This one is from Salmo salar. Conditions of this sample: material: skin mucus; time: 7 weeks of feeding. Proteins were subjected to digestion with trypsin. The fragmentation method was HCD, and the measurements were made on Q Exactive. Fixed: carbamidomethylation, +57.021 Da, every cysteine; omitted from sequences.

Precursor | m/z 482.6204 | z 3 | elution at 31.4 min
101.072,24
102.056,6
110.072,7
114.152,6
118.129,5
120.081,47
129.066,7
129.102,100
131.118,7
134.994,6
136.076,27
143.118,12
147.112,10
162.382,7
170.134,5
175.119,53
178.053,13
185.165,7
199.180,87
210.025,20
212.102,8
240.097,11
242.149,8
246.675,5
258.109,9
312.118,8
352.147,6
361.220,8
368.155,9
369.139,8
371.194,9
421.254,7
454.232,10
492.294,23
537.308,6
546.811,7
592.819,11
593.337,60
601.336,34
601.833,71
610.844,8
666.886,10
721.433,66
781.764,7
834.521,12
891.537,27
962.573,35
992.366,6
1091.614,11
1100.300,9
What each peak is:
175.119: y1 +R
421.254: y3 +FV
492.294: y4 +A
593.337: y5 +T
721.433: y6 +K
361.220: y6²⁺
834.521: y7 +I
891.537: y8 +G
962.573: y9 +A
1091.614: y10 +E
666.886: y12²⁺ +LQ
601.336: y11-H2O²⁺
601.833: y11-NH3²⁺
537.308: b5-H2O
199.180: a2
129.066: internal AG
240.097: internal QE-H2O
242.149: internal LQ
258.109: internal QE
371.194: internal LQE
101.072: immonium Q
102.056: immonium E
120.081: immonium F
Likeliest peptide: LLQEAGIKTAFVR (confident, 99%)
Modified residues: none
Formula: C66H112N18O18
Calculated monoisotopic mass: 1444.8402 Da
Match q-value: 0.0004
Residues the ladder does not order: L2-Q3, F11-V12